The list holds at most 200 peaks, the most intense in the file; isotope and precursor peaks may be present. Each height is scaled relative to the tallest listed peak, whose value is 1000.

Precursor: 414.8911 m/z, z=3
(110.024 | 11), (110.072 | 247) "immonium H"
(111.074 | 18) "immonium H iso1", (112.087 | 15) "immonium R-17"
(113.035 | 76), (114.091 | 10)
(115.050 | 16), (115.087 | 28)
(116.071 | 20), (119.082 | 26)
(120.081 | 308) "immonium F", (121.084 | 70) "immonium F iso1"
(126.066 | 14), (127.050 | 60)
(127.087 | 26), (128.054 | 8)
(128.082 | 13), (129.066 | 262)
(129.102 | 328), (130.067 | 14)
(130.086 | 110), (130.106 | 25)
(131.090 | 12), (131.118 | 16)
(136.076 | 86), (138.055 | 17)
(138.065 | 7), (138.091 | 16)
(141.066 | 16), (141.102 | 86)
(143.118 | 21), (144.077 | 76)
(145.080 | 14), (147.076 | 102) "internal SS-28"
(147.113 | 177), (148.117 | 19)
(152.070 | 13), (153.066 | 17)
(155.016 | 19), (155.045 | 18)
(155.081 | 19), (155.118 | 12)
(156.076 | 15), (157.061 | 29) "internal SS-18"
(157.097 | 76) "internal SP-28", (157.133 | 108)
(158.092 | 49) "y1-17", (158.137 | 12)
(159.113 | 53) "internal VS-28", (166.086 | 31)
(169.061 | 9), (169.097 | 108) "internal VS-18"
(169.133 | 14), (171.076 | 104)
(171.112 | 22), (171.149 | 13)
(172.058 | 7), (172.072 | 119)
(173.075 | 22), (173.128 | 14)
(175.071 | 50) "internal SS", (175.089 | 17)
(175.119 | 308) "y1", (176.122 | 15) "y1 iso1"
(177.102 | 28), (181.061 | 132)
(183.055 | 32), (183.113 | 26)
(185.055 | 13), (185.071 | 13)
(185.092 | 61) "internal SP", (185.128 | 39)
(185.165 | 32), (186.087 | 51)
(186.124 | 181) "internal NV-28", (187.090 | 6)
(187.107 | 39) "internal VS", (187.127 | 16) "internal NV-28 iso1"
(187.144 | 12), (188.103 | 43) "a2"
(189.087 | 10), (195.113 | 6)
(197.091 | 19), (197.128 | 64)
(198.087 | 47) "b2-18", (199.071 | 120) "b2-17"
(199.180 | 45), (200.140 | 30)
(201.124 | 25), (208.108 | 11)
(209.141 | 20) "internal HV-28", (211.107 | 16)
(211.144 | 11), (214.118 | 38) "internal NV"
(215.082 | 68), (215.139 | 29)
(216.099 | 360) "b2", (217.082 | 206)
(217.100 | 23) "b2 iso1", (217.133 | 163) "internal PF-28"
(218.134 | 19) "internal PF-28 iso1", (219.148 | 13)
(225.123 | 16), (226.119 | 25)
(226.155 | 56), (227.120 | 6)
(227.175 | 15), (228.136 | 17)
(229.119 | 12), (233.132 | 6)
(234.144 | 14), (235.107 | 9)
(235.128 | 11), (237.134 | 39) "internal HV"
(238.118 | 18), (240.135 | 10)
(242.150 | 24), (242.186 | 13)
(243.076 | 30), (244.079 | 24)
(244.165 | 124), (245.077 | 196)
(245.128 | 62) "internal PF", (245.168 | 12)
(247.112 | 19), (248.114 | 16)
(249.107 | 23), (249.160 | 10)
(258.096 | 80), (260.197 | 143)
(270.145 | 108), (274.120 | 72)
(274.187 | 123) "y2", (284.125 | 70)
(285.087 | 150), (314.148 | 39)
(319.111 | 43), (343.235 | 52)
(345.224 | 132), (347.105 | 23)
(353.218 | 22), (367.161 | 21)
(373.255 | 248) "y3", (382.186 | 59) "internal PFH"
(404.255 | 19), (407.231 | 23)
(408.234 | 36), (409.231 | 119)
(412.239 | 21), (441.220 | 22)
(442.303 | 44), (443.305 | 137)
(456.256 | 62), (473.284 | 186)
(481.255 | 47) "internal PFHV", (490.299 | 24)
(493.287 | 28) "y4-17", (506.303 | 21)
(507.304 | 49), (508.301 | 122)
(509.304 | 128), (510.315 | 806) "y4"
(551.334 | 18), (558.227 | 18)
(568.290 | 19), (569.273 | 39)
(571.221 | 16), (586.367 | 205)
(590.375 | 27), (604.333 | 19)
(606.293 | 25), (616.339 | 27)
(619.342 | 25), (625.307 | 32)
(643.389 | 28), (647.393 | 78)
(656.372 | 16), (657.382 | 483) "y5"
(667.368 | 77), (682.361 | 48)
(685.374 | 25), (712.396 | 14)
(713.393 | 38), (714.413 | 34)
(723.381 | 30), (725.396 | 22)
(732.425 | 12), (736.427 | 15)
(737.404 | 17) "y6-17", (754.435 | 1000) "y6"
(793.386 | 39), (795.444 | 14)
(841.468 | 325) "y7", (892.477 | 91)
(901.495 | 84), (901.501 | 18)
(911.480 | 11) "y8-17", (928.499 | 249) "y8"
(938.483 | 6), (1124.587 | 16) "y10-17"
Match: TNVSSPFHVVR
Conf.: near certain
Elemental formula: C55H87N17O16; Theoretical neutral mass: 1241.6517 Da; Bonds covered: 9 of 10; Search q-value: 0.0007; Measured neutral mass: 1241.651 Da

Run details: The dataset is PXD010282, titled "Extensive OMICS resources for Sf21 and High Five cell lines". Species listed for the study: Spodoptera frugiperda and Trichoplusia ni. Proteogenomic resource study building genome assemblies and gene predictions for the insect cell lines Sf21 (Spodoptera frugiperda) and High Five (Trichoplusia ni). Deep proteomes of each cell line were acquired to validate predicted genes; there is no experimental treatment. Sample conditions: strain: Sf21; material: cells; extract: tryptic peptides, high pH reversed-phase prefractionated; method: MaxQuant Andromeda peak list, HCD FTMS. Cleavage enzyme: trypsin. Multiply charged fragments may be listed at their singly charged m/z, since the data were charge-deconvoluted.